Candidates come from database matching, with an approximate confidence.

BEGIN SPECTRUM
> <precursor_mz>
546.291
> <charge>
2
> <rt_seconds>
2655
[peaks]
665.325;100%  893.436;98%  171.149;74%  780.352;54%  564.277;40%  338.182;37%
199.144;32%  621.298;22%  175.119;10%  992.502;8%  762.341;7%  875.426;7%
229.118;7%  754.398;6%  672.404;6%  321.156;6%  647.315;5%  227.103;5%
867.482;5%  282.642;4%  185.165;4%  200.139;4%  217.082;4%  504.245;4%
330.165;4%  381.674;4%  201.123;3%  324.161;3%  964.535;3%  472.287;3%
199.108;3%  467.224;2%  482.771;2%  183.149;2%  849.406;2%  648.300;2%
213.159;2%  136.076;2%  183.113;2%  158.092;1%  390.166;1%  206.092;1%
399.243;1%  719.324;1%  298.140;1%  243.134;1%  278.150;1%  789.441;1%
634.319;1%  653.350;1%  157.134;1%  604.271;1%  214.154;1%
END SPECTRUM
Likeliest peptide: VVLDTPEYR
Estimated confidence: confident
Modifications: none
Monoisotopic mass: 1090.5659 Da
Explained intensity: 89%
Bonds covered: 8 of 8
Protein match: Nebulin (Neb, A0A571BF58)
Residues the ladder does not order: none
Peak annotations: 665.33 y5, 893.44 y7, 171.15 a2, 780.35 y6, 564.28 y4, 338.18 y2, 199.14 b2, 175.12 y1, 992.50 y8, 762.34 y6-H2O, 875.43 y7-H2O, 229.12 int. LD, 754.40 b7, 321.16 y2-NH3, 647.32 y5-H2O, 227.10 int. PE, 282.64 y4^2, 185.17 int. VL-CO, 217.08 int. DT, 330.17 int. LDT, 381.67 y6-H2O^2, 201.12 int. LD-CO, 324.16 y5-H2O^2, 199.11 int. TP, 467.22 y3, 648.30 y5-NH3, 213.16 int. VL, 136.08 Y immonium, 158.09 y1-NH3, 390.17 int. PEY

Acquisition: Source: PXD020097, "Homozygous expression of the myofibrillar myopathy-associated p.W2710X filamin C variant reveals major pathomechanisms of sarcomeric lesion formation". Species of origin: Mus musculus. The study examines homozygous knock-in mice carrying the myofibrillar myopathy-associated filamin C p.W2711X truncation to uncover mechanisms of sarcomeric lesion formation. Type I and type II fibers were laser-microdissected from soleus muscle of homozygous and wild-type mice and compared by label-free spectral-counting proteomics. Conditions of this sample: material: soleus muscle fiber sarcoplasm, laser-microdissected; extract: tryptic digest. Digestion protease: trypsin. Instrument | Q Exactive.